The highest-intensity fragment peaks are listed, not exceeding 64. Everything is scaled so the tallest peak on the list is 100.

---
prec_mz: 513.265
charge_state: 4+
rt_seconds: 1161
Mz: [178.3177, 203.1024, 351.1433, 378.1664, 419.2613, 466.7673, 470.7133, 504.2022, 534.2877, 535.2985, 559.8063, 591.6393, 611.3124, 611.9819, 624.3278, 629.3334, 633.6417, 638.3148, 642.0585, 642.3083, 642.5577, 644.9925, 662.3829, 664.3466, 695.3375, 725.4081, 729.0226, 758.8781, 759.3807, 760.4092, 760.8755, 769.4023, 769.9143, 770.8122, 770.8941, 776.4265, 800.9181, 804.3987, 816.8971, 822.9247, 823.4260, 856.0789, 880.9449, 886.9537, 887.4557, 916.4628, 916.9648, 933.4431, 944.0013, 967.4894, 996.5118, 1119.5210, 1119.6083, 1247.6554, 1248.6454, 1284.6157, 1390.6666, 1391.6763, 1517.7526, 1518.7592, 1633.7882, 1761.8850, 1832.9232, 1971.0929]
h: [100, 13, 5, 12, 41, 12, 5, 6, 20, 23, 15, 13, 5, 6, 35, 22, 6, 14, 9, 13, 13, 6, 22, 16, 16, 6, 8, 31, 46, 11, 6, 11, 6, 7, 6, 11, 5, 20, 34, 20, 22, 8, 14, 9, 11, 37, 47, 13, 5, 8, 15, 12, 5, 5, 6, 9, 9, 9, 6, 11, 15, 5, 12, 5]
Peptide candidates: {"TTAKDKNRWEDPGKQLY": 0.99}
PTMs: none
Chemical formula: C90H140N26O29
Monoisotopic mass: 2049.0280 Da
Intensity explained: 67%
Bonds covered: 14 of 16
From protein: Complement C3 (C3, P01024)
Residues: 1212-1228
Observed mass: 2049.031 Da
Residues the ladder does not order: D11-G13
Peaks accounted for: 203.1024 [b2], 419.2613 [c4], 466.7673 [c8++], 534.2877 [c5], 535.2985 [z4], 559.8063 [c9++], 591.6393 [c15+++], 611.3124 [z15+++], 624.3278 [c10++], 629.3334 [c16+++], 638.3148 [z10++], 644.9925 [z16+++], 662.3829 [c6], 695.3375 [z11++], 758.8781 [c13++], 759.3807 [z12++], 776.4265 [c7], 804.3987 [z7], 816.8971 [z13++], 822.9247 [c14++], 823.4260 [c14++ 13C], 880.9449 [z14++], 886.9537 [c15++], 887.4557 [c15++ 13C], 916.4628 [z15++], 916.9648 [z15++ 13C], 933.4431 [z8], 1119.5210 [z9], 1247.6554 [c10], 1390.6666 [z11+H], 1391.6763 [z11+H 13C], 1517.7526 [z12], 1518.7592 [z12+H], 1633.7882 [z13+H], 1761.8850 [z14+H], 1832.9232 [z15+H]

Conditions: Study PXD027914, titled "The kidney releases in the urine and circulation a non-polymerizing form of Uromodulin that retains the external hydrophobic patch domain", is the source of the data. Sample species: Homo sapiens. Digest: chymotrypsin. The method of fragmentation was EThcD.